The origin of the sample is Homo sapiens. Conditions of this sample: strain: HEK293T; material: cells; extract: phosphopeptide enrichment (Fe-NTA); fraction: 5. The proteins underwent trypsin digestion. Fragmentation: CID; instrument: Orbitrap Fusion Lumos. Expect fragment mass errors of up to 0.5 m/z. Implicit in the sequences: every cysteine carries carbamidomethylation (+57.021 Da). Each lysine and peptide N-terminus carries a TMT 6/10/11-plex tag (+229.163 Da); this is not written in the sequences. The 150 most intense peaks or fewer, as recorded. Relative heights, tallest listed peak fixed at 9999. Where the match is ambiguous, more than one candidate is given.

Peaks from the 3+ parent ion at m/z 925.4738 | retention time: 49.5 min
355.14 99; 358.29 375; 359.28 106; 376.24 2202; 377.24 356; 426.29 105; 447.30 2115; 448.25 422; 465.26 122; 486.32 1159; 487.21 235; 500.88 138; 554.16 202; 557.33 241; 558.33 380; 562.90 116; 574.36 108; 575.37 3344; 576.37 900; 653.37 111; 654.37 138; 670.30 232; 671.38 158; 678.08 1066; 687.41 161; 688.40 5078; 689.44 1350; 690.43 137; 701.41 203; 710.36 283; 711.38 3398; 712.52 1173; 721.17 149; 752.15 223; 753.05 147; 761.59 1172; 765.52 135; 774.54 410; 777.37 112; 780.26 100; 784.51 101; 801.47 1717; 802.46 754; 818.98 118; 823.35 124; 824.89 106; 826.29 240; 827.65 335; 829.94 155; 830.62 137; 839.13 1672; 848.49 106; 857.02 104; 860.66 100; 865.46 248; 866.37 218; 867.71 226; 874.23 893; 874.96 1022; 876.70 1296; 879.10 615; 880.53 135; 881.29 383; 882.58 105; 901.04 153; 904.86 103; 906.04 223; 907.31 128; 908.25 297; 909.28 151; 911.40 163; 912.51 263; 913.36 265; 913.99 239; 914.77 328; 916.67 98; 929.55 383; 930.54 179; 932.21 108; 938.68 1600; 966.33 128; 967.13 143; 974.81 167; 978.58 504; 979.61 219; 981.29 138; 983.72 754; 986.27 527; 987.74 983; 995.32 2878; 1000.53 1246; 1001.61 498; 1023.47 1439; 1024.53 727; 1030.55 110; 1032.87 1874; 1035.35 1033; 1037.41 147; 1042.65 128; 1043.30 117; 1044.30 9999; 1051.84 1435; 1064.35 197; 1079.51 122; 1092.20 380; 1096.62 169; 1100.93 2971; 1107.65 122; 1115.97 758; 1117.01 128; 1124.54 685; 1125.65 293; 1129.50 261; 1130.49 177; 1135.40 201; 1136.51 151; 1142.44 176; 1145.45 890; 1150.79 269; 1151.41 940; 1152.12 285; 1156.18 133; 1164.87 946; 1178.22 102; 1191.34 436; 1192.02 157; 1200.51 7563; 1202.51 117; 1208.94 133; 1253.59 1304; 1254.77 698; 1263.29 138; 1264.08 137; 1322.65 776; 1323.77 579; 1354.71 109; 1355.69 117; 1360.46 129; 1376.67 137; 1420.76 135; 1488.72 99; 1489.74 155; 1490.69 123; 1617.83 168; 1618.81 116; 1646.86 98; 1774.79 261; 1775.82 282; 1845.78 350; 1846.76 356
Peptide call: QQPQPSQTES(+79.97)PQEAQIIQAK (confidence 99%)
Modifications: phosphorylation on S10
Elemental formula: C110[13C]8H195N30[15N]2O42P
Calculated monoisotopic mass: 2773.4053 Da
Precursor mass error: -2.1 ppm
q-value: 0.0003
Protein's organism: Homo sapiens
Residues whose order the peaks leave open: Q1-Q2, P3-Q4, P5-Q7, P11-Q12
Fragment assignments: y1 376.24, y1 isotope 377.24, y2 447.30, y2 isotope 448.25, b2 486.32, b2 isotope 487.21, y3-18 557.33, y3-17 558.33, y3 575.37, y3 isotope 576.37, y10^2 678.08, y4 688.40, y4 isotope 689.44, b11-98^2 710.36, b4 711.38, b4 isotope 712.52, y11^2 761.59, b12-98^2 774.54, y5 801.47, y5 isotope 802.46, y13-98^2 827.65, b13-98^2 839.13, b14-98^2 874.23, y13^2 876.70, y6-17 912.51, y6 929.55, y6 isotope 930.54, b15-98^2 938.68, b15-18^2 978.58, b15^2 987.74, b16-98^2 995.32, y7 1000.53, y7 isotope 1001.61, b7 1023.47, b7 isotope 1024.53, y16^2 1032.87, b16^2 1044.30, b17-98^2 1051.84, b17^2 1100.93, b8 1124.54, b8 isotope 1125.65, y8 1129.50, y8 isotope 1130.49, y18^2 1145.45, b19-98^2 1151.41, b18^2 1164.87, b19^2 1200.51, b9 1253.59, b9 isotope 1254.77, b10-98 1322.65, b10-98 isotope 1323.77, b13 1774.79, b13 isotope 1775.82, b14 1845.78, b14 isotope 1846.76